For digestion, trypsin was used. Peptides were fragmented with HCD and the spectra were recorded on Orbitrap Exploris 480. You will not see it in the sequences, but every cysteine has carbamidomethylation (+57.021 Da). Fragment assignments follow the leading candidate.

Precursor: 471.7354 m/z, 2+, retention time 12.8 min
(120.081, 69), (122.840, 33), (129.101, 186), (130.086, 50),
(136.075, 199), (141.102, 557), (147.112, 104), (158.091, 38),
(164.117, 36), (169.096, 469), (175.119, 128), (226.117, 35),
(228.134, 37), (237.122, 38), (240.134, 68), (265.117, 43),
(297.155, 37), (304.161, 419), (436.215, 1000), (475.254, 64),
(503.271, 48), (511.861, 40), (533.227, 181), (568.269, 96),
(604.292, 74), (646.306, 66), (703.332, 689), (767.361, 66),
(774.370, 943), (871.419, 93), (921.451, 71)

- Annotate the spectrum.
  141.102 = a2, 158.091 = y1-17, 169.096 = b2, 175.119 = y1, 226.117 = internal PAG, 228.134 = internal LN, 240.134 = b3, 297.155 = b4, 304.161 = y2, 436.215 = y8(2+), 533.227 = y4, 568.269 = internal PAGLND, 646.306 = y5, 703.332 = y6, 774.370 = y7, 871.419 = y8

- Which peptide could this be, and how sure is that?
  1. APAGLNDER [99%]

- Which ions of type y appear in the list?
  y1, y2, y4, y5, y6, y7 and y8.

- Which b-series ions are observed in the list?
  b2, b3 and b4.